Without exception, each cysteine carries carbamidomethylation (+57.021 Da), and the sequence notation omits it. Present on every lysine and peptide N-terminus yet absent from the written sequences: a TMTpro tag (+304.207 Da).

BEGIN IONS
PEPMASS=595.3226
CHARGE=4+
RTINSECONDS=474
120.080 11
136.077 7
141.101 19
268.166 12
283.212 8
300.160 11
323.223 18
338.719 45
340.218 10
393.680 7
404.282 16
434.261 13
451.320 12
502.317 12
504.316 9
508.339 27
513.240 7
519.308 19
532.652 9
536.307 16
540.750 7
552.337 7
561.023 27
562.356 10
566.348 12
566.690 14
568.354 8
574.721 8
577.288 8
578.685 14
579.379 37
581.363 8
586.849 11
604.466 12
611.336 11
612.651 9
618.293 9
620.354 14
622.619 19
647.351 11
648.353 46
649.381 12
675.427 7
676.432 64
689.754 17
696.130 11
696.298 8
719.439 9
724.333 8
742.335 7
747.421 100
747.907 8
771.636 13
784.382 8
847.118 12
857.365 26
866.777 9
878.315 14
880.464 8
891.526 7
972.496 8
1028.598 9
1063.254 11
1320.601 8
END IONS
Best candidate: VDEVPGLSGQSDDVPAGK 0.90
Modifications: only the fixed ones
Theoretical neutral mass: 2377.2622 Da
Precursor error: -0.4 ppm
Matched intensity: 41%
Protein: Breast carcinoma-amplified sequence 1 (BCAS1, O75363)
Taxon: Homo sapiens
Neutral mass: 2377.261 Da
Residues whose order the peaks leave open: P5-V14
Matched peaks: internal PGL 268.166, y4(2+) 338.719, b1 404.282, y1 451.320, y2 508.339, b2 519.308, y3-17 562.356, y3 579.379, a3 620.354, b3 648.353, y4 676.432, b4 747.421

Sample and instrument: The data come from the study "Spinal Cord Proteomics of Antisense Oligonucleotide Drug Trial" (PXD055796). Source organism: Homo sapiens. Sample details: run type: fraction series; material: spinal cord tissue; extract: high-pH reversed-phase peptide fraction; fraction: 58. Peptides were generated by digestion with trypsin. The instrument in this experiment was Orbitrap Astral; ions were fragmented by HCD.